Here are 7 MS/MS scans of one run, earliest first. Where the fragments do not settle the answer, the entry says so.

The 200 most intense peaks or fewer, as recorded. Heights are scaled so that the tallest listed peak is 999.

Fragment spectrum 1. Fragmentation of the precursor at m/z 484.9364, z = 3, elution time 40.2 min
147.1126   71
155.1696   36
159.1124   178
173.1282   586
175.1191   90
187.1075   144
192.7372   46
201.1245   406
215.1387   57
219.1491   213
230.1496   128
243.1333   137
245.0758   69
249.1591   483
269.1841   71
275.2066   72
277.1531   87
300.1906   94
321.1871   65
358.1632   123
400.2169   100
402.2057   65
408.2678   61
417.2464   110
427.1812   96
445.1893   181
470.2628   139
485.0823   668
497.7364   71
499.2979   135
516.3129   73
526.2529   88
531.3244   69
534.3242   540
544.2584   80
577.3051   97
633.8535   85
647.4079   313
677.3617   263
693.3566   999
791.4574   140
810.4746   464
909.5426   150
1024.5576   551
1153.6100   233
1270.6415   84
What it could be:
#1 VSLEDVYLGTTKK, secure
Monoisotopic mass: 1451.7872 Da
Error: +0.1 ppm
Matched intensity: 64%
Protein's organism: Arabidopsis thaliana
Annotation: 173.13 (SL-CO internal) | 1024.56 (y9) | 534.32 (y5) | 249.16 (YL-CO internal) | 810.47 (y7) | 201.12 (SL internal) | 647.41 (y6) | 677.36 (y12 2+) | 1153.61 (y10) | 445.19 (SLED internal) | 159.11 (a2) | 909.54 (y8) | 187.11 (b2) | 243.13 (LE internal) | 230.15 (y4-H2O 2+) | 358.16 (LED internal) | 577.31 (y10 2+) | 300.19 (b3) | 526.25 (b5-H2O) | 277.15 (YL internal) | 633.85 (y11 2+) | 544.26 (b5) | 516.31 (y5-H2O) | 275.21 (y2) | 147.11 (y1) | 245.08 (ED internal) | 215.14 (LE-CO internal)

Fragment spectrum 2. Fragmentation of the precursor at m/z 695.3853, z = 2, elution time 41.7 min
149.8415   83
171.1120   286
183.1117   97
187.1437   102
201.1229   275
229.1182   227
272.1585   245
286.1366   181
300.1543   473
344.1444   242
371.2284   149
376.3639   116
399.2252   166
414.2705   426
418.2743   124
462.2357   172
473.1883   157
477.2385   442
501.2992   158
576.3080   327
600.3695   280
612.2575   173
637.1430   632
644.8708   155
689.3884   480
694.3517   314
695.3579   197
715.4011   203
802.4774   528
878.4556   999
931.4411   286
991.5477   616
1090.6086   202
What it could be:
#1 LGEVLYDVSPGLK, secure
Monoisotopic mass: 1388.7551 Da
Error: +0.7 ppm
Matched intensity: 51%
Protein's organism: Arabidopsis thaliana
Annotation: 878.46 (y8) | 991.55 (y9) | 300.15 (b3) | 414.27 (y4) | 171.11 (b2) | 600.37 (y6) | 201.12 (EV-CO internal) | 272.16 (a3) | 229.12 (EV internal) | 715.40 (y7) | 1090.61 (y10) | 286.14 (GEV internal) | 399.23 (b4) | 501.30 (y5) | 371.23 (a4)

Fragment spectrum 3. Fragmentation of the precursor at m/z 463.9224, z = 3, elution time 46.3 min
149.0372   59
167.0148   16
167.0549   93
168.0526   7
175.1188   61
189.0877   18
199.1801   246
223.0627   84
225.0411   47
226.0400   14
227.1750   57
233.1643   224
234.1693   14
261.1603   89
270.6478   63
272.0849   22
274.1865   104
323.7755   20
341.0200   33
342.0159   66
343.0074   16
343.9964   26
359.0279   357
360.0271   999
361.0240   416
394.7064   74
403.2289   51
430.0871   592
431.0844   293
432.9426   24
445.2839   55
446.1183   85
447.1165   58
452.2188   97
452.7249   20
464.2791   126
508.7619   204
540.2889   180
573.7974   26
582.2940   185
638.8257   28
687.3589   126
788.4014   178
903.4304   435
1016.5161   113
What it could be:
#1 LLFLDTFHEVR, secure
Monoisotopic mass: 1388.7452 Da
Error: +0.1 ppm
Matched intensity: 36%
Annotation: 903.43 (y7) | 199.18 (a2) | 508.76 (y8 2+) | 582.29 (y9 2+) | 540.29 (y4) | 788.40 (y6) | 687.36 (y5) | 1016.52 (y8) | 274.19 (y2) | 452.22 (y7 2+) | 394.71 (y6 2+) | 270.65 (y4 2+) | 175.12 (y1) | 227.18 (b2) | 403.23 (y3) | 452.72 (y7 2+ M+1)

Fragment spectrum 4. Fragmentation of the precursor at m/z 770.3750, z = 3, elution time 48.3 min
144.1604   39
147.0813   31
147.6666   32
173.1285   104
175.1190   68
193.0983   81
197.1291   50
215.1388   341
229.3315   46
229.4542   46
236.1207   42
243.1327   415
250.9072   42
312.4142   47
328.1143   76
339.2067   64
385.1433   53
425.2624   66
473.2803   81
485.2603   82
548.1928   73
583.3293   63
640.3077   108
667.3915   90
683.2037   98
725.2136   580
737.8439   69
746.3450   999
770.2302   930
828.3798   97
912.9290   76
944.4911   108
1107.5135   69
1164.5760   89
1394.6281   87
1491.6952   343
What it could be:
#1 EILELGYPDDGYNYLEHLR, secure
Monoisotopic mass: 2308.1012 Da
Error: +0.9 ppm
Matched intensity: 53%
Annotation: 746.35 (y12 2+) | 243.13 (b2) | 1491.70 (y12) | 215.14 (a2) | 944.49 (y7) | 640.31 (y10 2+) | 667.39 (y5) | 1164.58 (y9) | 1394.63 (y11) | 485.26 (b4) | 328.11 (PDD internal) | 912.93 (y15 2+) | 737.84 (y12-NH3 2+) | 175.12 (y1) | 425.26 (y3)

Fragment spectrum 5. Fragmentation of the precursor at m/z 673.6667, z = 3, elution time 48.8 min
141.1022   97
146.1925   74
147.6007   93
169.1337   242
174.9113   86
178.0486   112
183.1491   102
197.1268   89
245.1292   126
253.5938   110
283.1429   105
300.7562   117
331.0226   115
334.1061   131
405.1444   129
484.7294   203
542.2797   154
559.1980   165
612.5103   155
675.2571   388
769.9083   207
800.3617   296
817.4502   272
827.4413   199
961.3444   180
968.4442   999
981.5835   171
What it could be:
#1 YFQIGTVIEPAEEFYGR, uncertain
Annotation: 968.44 (y8) | 800.36 (y6) | 484.73 (y8 2+) | 542.28 (y4) | 283.14 (a2)

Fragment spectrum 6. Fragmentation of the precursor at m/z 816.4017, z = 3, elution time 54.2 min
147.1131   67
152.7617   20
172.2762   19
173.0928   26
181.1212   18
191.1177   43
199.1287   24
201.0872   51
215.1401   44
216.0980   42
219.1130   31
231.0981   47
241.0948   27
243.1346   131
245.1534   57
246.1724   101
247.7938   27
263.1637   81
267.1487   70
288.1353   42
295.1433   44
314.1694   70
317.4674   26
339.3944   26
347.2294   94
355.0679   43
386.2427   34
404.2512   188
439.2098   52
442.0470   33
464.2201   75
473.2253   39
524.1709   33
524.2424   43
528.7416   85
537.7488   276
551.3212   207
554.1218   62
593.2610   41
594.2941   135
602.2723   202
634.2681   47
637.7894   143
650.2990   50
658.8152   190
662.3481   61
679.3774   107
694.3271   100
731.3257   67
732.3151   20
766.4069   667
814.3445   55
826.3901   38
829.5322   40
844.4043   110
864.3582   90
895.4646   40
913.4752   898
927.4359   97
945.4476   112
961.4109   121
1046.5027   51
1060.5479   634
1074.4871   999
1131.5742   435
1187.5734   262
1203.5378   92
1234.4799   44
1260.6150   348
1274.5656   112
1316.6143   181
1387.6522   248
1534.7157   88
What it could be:
#1 IPHGFYETEIEAFFSQFGTVK, secure
Monoisotopic mass: 2446.1845 Da
Error: -0.5 ppm
Matched intensity: 82%
Protein's organism: Arabidopsis thaliana
Annotation: 1074.49 (b9) | 913.48 (y8) | 766.41 (y7) | 1060.55 (y9) | 1131.57 (y10) | 1260.62 (y11) | 537.75 (b9 2+) | 1187.57 (b10) | 1387.65 (b12) | 551.32 (y5) | 602.27 (PHGFY internal) | 658.82 (b11 2+) | 404.25 (y4) | 1316.61 (b11) | 594.29 (b10 2+) | 243.13 (EI internal) | 945.45 (b8) | 844.40 (b7) | 679.38 (y6) | 694.33 (b12 2+) | 927.44 (b8-H2O) | 347.23 (y3) | 1534.72 (b13) | 528.74 (b9-H2O 2+) | 464.22 (b8-H2O 2+) | 267.15 (FF-CO internal) | 314.17 (IEA internal) | 147.11 (y1) | 662.35 (y6-NH3) | 439.21 (PHGF internal) | 201.09 (EA internal) | 231.10 (ET internal) | 295.14 (FF internal) | 215.14 (EI-CO internal) | 191.12 (AF-CO internal) | 216.10 (SQ internal) | 895.46 (y8-H2O) | 473.23 (b8 2+) | 826.39 (b7-H2O) | 386.24 (y4-H2O) | 219.11 (AF internal) | 173.09 (EA-CO internal)

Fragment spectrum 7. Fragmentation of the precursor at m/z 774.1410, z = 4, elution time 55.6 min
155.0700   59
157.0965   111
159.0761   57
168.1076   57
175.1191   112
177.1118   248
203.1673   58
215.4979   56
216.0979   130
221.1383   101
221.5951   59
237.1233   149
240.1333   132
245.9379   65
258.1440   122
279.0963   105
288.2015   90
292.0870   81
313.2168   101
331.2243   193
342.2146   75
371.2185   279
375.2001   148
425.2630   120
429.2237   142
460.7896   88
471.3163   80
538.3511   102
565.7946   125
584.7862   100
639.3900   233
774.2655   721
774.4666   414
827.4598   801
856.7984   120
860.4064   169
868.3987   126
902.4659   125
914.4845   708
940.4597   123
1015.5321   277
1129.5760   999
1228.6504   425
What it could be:
#1 VGTYDTQLVEHFFQSLVNTSGMTLHIR, probable
Monoisotopic mass: 3092.5390 Da
Error: -1.3 ppm
Matched intensity: 56%
Annotation: 1129.58 (y10) | 827.46 (y7) | 914.48 (y8) | 1228.65 (y11) | 1015.53 (y9) | 639.39 (y5) | 860.41 (b8-H2O) | 240.13 (b3-H2O) | 216.10 (QS internal) | 868.40 (b15-NH3 2+) | 258.14 (b3) | 425.26 (y3) | 175.12 (y1) | 157.10 (b2) | 279.10 (YD internal) | 538.35 (y4) | 288.20 (y2) | 159.08 (GT internal)

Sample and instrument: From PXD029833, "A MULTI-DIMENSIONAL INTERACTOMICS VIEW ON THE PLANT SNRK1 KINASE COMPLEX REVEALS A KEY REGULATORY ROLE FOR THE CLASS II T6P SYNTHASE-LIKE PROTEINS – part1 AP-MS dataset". The sample was taken from Arabidopsis thaliana. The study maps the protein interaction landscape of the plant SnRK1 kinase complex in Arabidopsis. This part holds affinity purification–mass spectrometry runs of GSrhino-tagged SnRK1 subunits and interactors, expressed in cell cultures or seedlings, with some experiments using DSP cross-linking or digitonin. For digestion, trypsin was used.